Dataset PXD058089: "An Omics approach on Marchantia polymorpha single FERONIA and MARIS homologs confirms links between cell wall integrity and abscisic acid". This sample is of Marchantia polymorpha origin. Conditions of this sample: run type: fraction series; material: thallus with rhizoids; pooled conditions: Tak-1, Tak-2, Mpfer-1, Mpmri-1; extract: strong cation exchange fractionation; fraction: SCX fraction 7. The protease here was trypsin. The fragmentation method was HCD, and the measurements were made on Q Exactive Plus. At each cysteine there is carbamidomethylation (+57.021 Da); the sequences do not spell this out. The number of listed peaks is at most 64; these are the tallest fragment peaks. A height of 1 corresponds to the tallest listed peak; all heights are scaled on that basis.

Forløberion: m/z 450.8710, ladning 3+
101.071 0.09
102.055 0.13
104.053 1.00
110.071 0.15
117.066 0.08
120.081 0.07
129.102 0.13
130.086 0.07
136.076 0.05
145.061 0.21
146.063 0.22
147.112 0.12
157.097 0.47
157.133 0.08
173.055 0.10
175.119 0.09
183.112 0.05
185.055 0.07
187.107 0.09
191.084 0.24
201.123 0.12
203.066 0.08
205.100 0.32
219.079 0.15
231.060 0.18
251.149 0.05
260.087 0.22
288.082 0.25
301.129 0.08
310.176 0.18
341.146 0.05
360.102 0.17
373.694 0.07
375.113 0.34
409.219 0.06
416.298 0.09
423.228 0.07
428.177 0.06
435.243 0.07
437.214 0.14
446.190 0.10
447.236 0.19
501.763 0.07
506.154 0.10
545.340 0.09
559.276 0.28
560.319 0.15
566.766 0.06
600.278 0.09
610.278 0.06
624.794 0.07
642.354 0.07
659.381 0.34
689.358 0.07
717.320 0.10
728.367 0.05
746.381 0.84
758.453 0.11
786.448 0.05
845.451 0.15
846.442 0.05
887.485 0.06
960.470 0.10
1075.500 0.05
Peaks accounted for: y1 147.112, y2 310.176, y3 447.236, y4 560.319, y5 689.358, y6 746.381, y6 2+ 373.694, y7 845.451, y7 2+ 423.228, y8 960.470, y9 1075.500, y10 2+ 566.766, y11 2+ 610.278, b2 219.079, b5 506.154, y1-H2O 129.102, y1-NH3 130.086, y6-H2O 728.367, a2 191.084, int SG-CO 117.066, int SG 145.061, int VG 157.097, int GD 173.055, int DD-CO 203.066, int DD 231.060, int LH 251.149, int SGD 260.087, int GDD 288.082, int HY 301.129, int SGDD 375.113, int GELH 437.214, imm. E 102.055, imm. M 104.053, imm. H 110.071, imm. Y 136.076
What it could be:
- MSGDDVGELHYK - 99%
Mods: none; Bond coverage: 11 of 11; Protein: Proteasome subunit beta (AXG93_4542s1530, A0A176W2G2); Position in protein: 246-257; Measured neutral mass: 1349.591 Da; Order not shown by the fragments: none
Likely co-fragmented peptide: TMDDEVNELRK, 3+, precursor 450.55. Ions: y3 416.298, y4 545.340, y5 659.381, y6 758.453